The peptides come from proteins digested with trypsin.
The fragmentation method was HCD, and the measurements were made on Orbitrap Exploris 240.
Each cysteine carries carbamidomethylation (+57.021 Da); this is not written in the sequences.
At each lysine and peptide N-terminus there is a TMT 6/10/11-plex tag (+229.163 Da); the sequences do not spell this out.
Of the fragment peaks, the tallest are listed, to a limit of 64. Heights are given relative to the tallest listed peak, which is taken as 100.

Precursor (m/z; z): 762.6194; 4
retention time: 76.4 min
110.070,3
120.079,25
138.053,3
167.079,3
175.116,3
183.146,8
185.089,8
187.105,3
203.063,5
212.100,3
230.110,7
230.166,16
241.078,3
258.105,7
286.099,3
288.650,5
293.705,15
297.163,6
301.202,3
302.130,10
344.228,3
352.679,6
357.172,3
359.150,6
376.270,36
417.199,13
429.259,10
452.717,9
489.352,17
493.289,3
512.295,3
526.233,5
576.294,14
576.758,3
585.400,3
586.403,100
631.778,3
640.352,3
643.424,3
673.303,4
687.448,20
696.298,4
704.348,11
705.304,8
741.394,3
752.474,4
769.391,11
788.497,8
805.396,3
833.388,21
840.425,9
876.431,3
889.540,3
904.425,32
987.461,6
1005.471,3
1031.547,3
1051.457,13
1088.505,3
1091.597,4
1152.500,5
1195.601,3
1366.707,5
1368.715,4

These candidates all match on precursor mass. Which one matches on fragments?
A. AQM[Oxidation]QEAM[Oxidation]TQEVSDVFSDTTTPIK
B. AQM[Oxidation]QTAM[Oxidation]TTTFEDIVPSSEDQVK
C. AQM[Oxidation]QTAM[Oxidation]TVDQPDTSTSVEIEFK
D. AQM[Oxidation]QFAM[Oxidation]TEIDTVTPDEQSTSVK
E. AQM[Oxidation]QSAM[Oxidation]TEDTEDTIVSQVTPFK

A, sequence AQM[Oxidation]QEAM[Oxidation]TQEVSDVFSDTTTPIK. Looking at matched b and y ions, we get 17 for A, 7 for B, 7 for C, 5 for D and 5 for E.

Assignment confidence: 99%
Matched peaks:
ion	m/z
y1	376.270
y2	489.352
y3	586.403
y3++	293.705
y4	687.448
y4++	344.228
y5	788.497
y6	889.540
y8	1091.597
b1	301.202
b2	429.259
b3	576.294
b4	704.348
b5	833.388
b6	904.425
b7	1051.457
b8	1152.500
b3-CH4SO	512.295
b4-CH4SO	640.352
b5-CH4SO	769.391
b6-CH4SO	840.425
b7-CH4SO	987.461
b8-CH4SO	1088.505
a5	805.396
a6	876.431
int. VS	187.105
int. SD	203.063
int. TQ-H2O	212.100
int. TQ	230.110
int. QE	258.105
int. VSD	302.130
int. QEV	357.172
int. TQE	359.150
immonium F	120.079
cleaved tag	230.166